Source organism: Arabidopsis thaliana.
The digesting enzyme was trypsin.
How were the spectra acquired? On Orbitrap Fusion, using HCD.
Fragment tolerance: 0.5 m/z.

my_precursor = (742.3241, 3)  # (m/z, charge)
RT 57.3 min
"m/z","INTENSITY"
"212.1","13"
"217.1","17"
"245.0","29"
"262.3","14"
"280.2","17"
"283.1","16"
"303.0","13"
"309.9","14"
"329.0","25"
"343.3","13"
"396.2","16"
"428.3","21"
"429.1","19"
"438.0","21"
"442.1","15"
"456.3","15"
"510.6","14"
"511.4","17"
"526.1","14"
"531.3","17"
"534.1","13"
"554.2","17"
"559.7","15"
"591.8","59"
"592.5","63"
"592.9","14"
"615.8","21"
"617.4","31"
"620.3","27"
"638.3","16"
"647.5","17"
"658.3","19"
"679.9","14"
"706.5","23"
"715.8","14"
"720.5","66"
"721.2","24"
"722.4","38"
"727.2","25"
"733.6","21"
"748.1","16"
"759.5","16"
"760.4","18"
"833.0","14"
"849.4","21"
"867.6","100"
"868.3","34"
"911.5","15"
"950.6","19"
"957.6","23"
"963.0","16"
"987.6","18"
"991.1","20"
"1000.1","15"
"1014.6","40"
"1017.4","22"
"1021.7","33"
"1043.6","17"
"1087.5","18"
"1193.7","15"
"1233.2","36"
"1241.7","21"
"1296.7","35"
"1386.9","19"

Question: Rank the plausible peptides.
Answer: DETGAGGGGGGIGGPAM(ox)FDADIMR (prob. 99%)

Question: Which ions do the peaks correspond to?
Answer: 720.5 y6; 867.6 y7; 1014.6 y8; 591.8 y10++; 1296.7 y12; 991.1 y22++; 531.3 b6; 759.5 b10; 1043.6 b14; 679.9 b17++; 911.5 b12-H2O; 1193.7 b16-H2O; 217.1 a2; 456.3 b5-H2O or b12-H2O++

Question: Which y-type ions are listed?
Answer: y6, y7, y8, y10, y12 and y22.

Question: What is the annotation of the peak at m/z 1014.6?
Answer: The m/z 1014.6 peak is y8, meaning the last 8 residues (MFDADIMR), charge 1+.

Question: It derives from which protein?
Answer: At3g15680 (At3g15680, Q9LW11), residues 91 to 114 (other genes whose proteins hold it: 1).